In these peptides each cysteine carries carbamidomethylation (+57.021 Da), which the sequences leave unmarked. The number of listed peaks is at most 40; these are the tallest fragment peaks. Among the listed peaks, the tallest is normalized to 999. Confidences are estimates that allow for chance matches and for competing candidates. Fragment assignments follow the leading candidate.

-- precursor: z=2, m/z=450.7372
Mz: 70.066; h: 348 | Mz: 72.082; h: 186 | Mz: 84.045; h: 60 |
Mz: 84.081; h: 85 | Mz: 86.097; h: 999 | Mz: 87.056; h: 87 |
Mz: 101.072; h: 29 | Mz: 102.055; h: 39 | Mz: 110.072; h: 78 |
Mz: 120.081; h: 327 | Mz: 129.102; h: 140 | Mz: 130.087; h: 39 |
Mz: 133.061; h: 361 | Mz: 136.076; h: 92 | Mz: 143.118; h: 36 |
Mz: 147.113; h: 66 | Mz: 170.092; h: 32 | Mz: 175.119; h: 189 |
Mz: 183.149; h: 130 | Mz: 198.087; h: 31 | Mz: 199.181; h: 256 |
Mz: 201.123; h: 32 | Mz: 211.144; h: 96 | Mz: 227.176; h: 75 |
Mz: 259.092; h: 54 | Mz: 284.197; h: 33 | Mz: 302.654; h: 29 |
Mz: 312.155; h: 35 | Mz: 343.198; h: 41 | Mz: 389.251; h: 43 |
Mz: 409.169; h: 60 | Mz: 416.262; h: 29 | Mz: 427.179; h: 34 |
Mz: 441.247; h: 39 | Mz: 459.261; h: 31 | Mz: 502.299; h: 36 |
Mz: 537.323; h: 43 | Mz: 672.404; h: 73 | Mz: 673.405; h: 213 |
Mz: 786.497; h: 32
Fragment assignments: nothing assigned
Match: none found
Measured neutral mass: 899.460 Da

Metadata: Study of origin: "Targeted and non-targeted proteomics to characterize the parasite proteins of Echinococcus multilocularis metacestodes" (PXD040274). The sample derives from Echinococcus multilocularis. Experimental condition: material: metacestode vesicle tissue; method: nanoLC C18, Q Exactive, data-dependent label-free. Proteins were cut into peptides with trypsin. For these spectra the fragmentation method was HCD.